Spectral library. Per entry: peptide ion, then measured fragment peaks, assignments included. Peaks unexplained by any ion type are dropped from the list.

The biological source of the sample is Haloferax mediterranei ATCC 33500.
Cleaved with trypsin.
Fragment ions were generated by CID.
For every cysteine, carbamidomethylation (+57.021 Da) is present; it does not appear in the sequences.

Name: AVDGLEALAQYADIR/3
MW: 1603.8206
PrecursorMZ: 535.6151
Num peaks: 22
72.080 31 imm(V)
84.043 17 imm(E-H2O)
86.096 73 imm(L/I)
101.069 12 imm(Q)
136.075 64 imm(Y)
143.117 100 a2
171.112 61 b2
175.118 12 y1
185.128 16 int. AL
200.102 27 int. AQ
288.203 68 y2
371.188 14 int. GLEA
456.241 11 b5
474.268 46 y4
637.328 25 y5
656.320 32 b7
748.361 10 y6-NH3
765.381 30 y6
769.409 10 b8
836.436 9 y7
1020.532 9 y9
1149.572 15 y10
ID confidence: confident